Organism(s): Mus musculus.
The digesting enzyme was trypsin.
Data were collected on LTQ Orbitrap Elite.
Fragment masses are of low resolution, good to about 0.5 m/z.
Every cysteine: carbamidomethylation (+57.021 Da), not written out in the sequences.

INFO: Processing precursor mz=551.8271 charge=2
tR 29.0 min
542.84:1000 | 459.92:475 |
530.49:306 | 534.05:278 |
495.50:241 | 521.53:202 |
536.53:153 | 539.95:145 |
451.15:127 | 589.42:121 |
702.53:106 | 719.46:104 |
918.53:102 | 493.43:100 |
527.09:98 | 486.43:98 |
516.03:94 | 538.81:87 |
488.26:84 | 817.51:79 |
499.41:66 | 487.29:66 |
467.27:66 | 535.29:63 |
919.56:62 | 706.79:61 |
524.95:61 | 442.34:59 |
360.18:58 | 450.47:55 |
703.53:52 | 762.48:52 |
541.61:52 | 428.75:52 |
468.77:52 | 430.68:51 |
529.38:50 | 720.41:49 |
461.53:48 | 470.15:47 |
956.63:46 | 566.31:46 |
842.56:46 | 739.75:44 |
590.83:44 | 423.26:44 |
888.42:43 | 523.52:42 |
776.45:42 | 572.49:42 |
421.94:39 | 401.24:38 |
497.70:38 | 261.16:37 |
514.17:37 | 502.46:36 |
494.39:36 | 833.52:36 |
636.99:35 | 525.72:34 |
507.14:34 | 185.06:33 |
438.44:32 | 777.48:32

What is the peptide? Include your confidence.
1) LATDLTKVNK: very high, 99%

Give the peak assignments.
- y2, 261.16
- y3, 360.18
- b4, 401.24
- y8²⁺, 459.92
- y4, 488.26
- y9²⁺, 495.50
- precursor-H2O²⁺, 542.84
- y5, 589.42
- y6, 702.53
- y6+i, 703.53
- y7, 817.51
- b8, 842.56
- y8, 918.53
- y8+i, 919.56
- b9, 956.63

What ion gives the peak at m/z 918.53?
What appears at m/z 918.53 is y8, namely the last 8 residues (TDLTKVNK), charge 1+.